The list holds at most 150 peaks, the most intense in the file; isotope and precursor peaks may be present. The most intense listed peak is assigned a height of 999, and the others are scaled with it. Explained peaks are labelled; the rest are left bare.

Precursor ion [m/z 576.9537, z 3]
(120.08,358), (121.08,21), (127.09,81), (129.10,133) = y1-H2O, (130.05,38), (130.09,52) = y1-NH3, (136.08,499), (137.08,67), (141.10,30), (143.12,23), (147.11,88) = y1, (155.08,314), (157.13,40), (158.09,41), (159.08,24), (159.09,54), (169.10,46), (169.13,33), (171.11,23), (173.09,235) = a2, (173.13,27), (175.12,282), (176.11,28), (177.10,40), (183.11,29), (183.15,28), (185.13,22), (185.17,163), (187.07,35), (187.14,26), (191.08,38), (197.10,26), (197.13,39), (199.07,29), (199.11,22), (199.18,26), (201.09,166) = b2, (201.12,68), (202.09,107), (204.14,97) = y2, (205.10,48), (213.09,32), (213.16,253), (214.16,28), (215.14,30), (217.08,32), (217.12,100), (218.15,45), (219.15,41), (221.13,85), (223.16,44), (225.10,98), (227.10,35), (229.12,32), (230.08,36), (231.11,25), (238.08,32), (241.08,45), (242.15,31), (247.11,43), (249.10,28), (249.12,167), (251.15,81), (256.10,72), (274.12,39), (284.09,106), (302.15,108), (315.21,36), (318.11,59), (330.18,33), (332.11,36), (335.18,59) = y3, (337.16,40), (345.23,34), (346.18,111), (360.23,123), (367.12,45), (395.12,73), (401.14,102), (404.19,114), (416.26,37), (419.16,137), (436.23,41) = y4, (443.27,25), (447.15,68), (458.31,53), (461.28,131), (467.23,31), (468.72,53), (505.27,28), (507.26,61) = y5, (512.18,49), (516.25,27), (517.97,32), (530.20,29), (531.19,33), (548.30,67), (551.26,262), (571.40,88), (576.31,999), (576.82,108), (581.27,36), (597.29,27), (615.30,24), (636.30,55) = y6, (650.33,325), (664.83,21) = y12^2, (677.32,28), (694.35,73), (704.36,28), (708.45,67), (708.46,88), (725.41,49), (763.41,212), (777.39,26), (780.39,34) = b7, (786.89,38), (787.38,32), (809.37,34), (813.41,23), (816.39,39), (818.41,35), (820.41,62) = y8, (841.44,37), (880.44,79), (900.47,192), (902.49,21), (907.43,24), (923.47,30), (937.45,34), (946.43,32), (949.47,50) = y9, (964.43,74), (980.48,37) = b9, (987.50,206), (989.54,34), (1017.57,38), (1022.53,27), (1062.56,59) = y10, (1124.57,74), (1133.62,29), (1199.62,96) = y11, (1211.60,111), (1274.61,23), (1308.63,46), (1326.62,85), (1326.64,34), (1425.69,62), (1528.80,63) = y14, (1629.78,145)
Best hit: AEVTEHLEALEATMGK
Posterior probability: 90%
Modifications: none; Monoisotopic mass: 1727.8400 Da; Precursor error: -0.4 ppm; Matched intensity: 12%; Bond coverage: 13 of 15; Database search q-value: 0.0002; Protein match: Pyruvate, phosphate dikinase (ppdK, A0ABY3Z840); Species: Streptomyces rimosus; Precursor neutral mass: 1727.839 Da; Stretches of unproven order: A1-E2, V3-T4

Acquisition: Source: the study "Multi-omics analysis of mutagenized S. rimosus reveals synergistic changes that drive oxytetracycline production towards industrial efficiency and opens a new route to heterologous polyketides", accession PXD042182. Source species: Streptomyces rimosus subsp. rimosus. Conditions of this sample: material: cells. The sample was digested using trypsin. Mass spectrometer used: Q Exactive HF. These are deconvoluted peaks, so an ion of higher charge, the precursor included, can appear at its 1+ m/z.